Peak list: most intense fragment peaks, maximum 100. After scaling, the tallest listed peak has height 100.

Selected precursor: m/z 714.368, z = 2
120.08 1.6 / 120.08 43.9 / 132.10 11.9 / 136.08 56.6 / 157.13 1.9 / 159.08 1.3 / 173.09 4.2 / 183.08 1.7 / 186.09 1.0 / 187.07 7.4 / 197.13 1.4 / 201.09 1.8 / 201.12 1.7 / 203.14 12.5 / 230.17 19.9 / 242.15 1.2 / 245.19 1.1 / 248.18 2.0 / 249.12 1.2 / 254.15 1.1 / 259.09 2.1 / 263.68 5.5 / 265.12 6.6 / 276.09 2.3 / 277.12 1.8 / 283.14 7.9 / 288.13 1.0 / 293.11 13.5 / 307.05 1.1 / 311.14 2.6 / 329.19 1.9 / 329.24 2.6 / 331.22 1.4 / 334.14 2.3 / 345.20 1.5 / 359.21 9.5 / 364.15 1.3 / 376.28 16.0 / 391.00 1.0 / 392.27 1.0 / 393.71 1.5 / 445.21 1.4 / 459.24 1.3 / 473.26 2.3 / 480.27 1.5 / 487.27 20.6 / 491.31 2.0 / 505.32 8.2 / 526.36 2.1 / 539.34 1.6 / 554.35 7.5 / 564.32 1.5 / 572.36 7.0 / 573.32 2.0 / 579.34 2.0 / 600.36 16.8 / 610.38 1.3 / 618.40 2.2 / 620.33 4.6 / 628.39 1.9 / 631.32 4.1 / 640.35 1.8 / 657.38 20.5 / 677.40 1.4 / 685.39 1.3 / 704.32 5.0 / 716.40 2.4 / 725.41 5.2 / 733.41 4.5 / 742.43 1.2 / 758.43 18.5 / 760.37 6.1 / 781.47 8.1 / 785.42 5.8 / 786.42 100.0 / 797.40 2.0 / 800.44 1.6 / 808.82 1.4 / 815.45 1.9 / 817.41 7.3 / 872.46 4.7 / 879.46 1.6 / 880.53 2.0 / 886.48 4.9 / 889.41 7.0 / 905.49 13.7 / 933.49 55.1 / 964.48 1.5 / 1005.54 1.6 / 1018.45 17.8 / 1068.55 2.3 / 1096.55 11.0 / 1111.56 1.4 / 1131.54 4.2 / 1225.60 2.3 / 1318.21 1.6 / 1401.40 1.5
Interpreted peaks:
ion	m/z
y1 +L	132.10
y2 +A	203.14
b1 +(tmt)-E	359.21
b2 +Q	487.27
b3 +L	600.36
b4 +G	657.38
b5 +E	786.42
b6 +F	933.49
b7 +Y	1096.55
b8 +E	1225.60
b4-17	640.35
a1	331.22
a3	572.36
a5	758.43
a6	905.49
a7	1068.55
internal GE-28	159.08
internal EA-28	173.09
internal EA-18	183.08
internal GE	187.07
internal EA	201.09
internal QL	242.15
internal EF-28	249.12
internal YE-28	265.12
internal EF	277.12
internal FY-28	283.14
internal YE	293.11
internal FY	311.14
internal GEF	334.14
internal YEA	364.15
immonium F	120.08
immonium Y	136.08
intact tag	230.17
Match: (tmt)-EQLGEFYEAL
Confidence: secure, 99%
Elemental formula: C63[13C]4H99N12[15N]O21
Calculated monoisotopic mass: 1426.7183 Da
Explained intensity: 70%
Backbone bonds with an ion: 9 of 9
Precursor neutral mass: 1426.721 Da
Cleavage: one end was not made by the enzyme
Order not fixed by the main ion series: none

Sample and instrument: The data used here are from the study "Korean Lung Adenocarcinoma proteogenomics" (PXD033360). The origin of the sample is Homo sapiens. Sample details: material: lung tissue; clinical group: never-smoker lung adenocarcinoma without EGFR or ALK alteration; extract: tryptic peptides, high-pH reversed-phase fraction, global proteome; fraction: 12. Proteolysis: trypsin. Peptides were fragmented with HCD and the spectra were recorded on Q Exactive.